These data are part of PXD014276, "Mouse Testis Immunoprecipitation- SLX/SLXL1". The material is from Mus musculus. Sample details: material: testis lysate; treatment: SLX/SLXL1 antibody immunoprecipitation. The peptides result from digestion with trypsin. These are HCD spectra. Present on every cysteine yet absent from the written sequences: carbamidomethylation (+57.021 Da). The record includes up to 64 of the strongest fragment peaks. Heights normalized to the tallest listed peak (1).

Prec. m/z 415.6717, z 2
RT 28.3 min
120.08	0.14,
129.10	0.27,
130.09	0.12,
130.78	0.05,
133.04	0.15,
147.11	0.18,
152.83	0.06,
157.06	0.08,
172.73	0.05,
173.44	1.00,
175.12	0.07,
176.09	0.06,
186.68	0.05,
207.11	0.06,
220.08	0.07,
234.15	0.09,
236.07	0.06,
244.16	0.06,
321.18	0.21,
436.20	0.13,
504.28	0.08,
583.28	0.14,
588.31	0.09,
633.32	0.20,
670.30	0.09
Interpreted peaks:
y1 +K: 147.11
y2 +S: 234.15
y3 +S: 321.18
y4 +D: 436.20
y5 +F: 583.28
y6 +S: 670.30
y1-H2O: 129.10
y1-NH3: 130.09
a1: 133.04
a2: 220.08
imm. F: 120.08
Best match: CSFDSSK
Assignment confidence: 0.99
PTMs: only the fixed ones
Matched intensity: 44%
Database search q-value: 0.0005
Source protein: ATPase family gene 2 protein homolog A (Afg2a, Q3UMC0)
Organism: Mus musculus
Order not fixed by the main ion series: none